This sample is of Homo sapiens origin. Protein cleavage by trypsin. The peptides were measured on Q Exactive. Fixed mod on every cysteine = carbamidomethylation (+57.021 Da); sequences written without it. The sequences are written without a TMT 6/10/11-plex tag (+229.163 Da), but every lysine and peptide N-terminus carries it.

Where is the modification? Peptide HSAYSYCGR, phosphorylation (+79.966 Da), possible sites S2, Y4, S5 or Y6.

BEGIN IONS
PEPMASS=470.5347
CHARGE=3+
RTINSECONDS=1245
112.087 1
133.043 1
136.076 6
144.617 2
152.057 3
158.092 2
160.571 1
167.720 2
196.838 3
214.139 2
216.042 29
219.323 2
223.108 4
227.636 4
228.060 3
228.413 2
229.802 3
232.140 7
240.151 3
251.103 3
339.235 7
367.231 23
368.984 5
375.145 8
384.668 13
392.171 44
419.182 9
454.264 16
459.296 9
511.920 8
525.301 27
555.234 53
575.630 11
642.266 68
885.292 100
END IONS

On the basis of b(4)++ at 384.668 and y(5) at 642.266, the site that fits is Y4, not S5. The observation of b(2) at 454.264, b(3) at 525.301 and y(6) at 885.292 is consistent with Y4 and inconsistent with S2. With the modification on Y4 there is a fit to b(4)++ at 384.668, y(4) at 555.234 and y(5) at 642.266; with it on Y6 there is not. The position is Y4, as in HSAY(ph)SYCGR.

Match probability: 0.99
Explained peaks:
ion	m/z
y(6)	885.29
y(5)	642.27
y(4)	555.23
y(3)	392.17
immonium Y(ph)	216.04
b(3)	525.30
b(1)	367.23
b(2)	454.26
b(4)++	384.67
b(5)-H2O++	419.18
y(3)-NH3	375.15
y(2)	232.14
a(1)	339.24
immonium Y	136.08
SY-CO internal	223.11
b(2)++	227.64
SY internal	251.10
y(1)-NH3	158.09
immonium C(cam)	133.04
immonium R-NH3	112.09